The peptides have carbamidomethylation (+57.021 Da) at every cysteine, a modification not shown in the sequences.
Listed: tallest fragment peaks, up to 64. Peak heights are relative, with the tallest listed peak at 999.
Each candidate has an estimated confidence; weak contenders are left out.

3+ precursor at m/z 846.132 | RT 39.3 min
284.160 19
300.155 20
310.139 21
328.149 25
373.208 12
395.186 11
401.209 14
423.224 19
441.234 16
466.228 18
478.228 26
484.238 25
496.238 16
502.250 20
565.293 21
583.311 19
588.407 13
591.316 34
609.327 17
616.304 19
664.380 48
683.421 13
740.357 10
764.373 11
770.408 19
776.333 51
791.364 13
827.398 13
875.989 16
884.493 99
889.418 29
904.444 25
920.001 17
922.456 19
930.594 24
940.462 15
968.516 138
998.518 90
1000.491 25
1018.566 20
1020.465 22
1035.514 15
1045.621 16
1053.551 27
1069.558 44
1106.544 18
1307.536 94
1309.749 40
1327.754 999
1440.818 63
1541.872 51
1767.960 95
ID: TTVAEVPAPETIPNADQTLSLIKK (90%)
Matched intensity: 65% | Cleavages seen: 10 of 23 | From protein: Nitroreductase domain-containing protein (PPAR00522_LOCUS21423, A0A7S0VSV4) | Residues: 76-99 | Neutral mass: 2535.374 Da | Residues the ladder does not order: T1-A4, V6-P7, P9-E10, P13-A15, Q17-L19, S20-K24
Annotated peaks:
284.160 19 b3-H2O+
300.155 20 internal-VAE
310.139 21 internal-PET-H2O
328.149 25 internal-PET
373.208 12 b4+
395.186 11 ?
401.209 14 ?
423.224 19 ?
441.234 16 internal-PETI
466.228 18 ?
478.228 26 ?
484.238 25 b5-H2O+
496.238 16 internal-PAPET
502.250 20 b5+
565.293 21 ?
583.311 19 b6-H2O+
588.407 13 y5+
591.316 34 ?
609.327 17 ?
616.304 19 ?
664.380 48 y12++
683.421 13 ?
740.357 10 ?
764.373 11 ?
770.408 19 ?
776.333 51 ?
791.364 13 ?
827.398 13 ?
875.989 16 y16-NH3++
884.493 99 y16++
889.418 29 ?
904.444 25 ?
920.001 17 y17++
922.456 19 ?
930.594 24 y8+
940.462 15 ?
968.516 138 ?
998.518 90 ?
1000.491 25 ?
1018.566 20 ?
1020.465 22 ?
1035.514 15 ?
1045.621 16 y9+
1053.551 27 ?
1069.558 44 ?
1106.544 18 ?
1307.536 94 ?
1309.749 40 y12-H2O+
1327.754 999 y12+
1440.818 63 y13+
1541.872 51 y14+
1767.960 95 y16+

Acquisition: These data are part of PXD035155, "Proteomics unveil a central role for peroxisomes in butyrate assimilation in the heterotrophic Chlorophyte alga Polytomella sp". Taxonomy: Polytomella sp. SAG 198.80. Recorded for this sample: strain: SAG 198.80; material: cells; medium: HBP medium with butyrate (1 gC/L); time: exponential growth phase. The digest was prepared with trypsin. The mass spectrometer was Q Exactive HF.